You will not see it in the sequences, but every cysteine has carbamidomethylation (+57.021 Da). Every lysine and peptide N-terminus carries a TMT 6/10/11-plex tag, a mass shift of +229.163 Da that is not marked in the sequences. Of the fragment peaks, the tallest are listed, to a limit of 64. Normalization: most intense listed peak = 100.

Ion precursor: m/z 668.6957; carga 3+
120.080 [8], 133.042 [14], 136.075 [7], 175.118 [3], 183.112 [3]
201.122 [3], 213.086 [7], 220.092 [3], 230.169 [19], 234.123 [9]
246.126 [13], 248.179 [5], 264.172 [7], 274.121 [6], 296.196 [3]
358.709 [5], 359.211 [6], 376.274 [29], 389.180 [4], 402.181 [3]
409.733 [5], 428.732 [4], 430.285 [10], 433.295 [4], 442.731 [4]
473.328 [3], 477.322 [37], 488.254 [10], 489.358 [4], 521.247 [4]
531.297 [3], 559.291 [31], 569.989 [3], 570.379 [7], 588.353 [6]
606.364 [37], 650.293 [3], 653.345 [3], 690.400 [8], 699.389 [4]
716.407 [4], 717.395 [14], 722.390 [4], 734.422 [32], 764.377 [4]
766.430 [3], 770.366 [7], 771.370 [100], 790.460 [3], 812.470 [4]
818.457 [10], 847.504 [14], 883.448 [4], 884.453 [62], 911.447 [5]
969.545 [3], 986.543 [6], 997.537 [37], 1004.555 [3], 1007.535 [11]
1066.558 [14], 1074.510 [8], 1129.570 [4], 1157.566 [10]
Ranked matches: {"EEAPDILCLQETK": "99%"}
Calculated monoisotopic mass: 2003.0651 Da | Explained intensity: 72% | Species: Felis catus | Precursor neutral mass: 2003.065 Da | Order taken from the database: P4-D5
Ion assignments:
120.080 [8] [?], 133.042 [14] [imm(C(cam))], 136.075 [7] [?], 175.118 [3] [?], 183.112 [3] [?]
201.122 [3] [?], 213.086 [7] [int(PD)], 220.092 [3] [?], 230.169 [19] [cleaved tag], 234.123 [9] [?]
246.126 [13] [int(LC-CO)], 248.179 [5] [?], 264.172 [7] [?], 274.121 [6] [int(LC)], 296.196 [3] [?]
358.709 [5] [y4-H2O++], 359.211 [6] [b1], 376.274 [29] [y1], 389.180 [4] [?], 402.181 [3] [int(CLQ)]
409.733 [5] [?], 428.732 [4] [?], 430.285 [10] [?], 433.295 [4] [?], 442.731 [4] [?]
473.328 [3] [?], 477.322 [37] [y2], 488.254 [10] [b2], 489.358 [4] [?], 521.247 [4] [?]
531.297 [3] [a3], 559.291 [31] [b3], 569.989 [3] [?], 570.379 [7] [?], 588.353 [6] [y3-H2O]
606.364 [37] [y3], 650.293 [3] [?], 653.345 [3] [?], 690.400 [8] [?], 699.389 [4] [?]
716.407 [4] [y4-H2O], 717.395 [14] [y4-NH3], 722.390 [4] [?], 734.422 [32] [y4], 764.377 [4] [?]
766.430 [3] [?], 770.366 [7] [?], 771.370 [100] [b5], 790.460 [3] [?], 812.470 [4] [?]
818.457 [10] [?], 847.504 [14] [y5], 883.448 [4] [?], 884.453 [62] [b6], 911.447 [5] [?]
969.545 [3] [a7], 986.543 [6] [?], 997.537 [37] [b7], 1004.555 [3] [?], 1007.535 [11] [y6]
1066.558 [14] [?], 1074.510 [8] [?], 1129.570 [4] [a8], 1157.566 [10] [b8]

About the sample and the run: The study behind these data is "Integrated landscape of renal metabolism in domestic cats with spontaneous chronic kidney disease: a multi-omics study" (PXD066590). The sample material stems from Felis catus. Recorded for this sample: material: kidney cortex. The protease here was trypsin. The instrument in this experiment was Orbitrap Fusion Lumos.